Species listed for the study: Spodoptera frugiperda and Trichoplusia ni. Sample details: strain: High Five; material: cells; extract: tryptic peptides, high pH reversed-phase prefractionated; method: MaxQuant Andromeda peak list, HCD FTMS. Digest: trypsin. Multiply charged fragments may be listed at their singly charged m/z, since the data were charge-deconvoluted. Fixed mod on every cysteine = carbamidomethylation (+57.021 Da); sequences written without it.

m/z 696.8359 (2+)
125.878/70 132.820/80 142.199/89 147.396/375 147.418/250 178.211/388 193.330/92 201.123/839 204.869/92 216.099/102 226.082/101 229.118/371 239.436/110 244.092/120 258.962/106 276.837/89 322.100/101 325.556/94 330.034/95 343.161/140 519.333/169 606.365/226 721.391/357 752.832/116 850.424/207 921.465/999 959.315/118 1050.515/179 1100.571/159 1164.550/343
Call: DLNEAEDSPFKK
Confidence: secure, 99%
Modifications: none
Elemental formula: C60H93N15O23
Matched intensity: 63%
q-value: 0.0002
Observed mass: 1391.657 Da
Residues the ladder does not order: D1-L2, P9-K12
Peak identities:
- 519.333: y4+
- 606.365: y5+
- 721.391: y6+
- 850.424: y7+
- 921.465: y8+
- 1050.515: y9+
- 1164.550: y10+
- 229.118: b2+
- 343.161: b3+
- 201.123: a2+
- 216.099: int(NE-CO)
- 226.082: int(NE-H2O)
- 244.092: int(NE)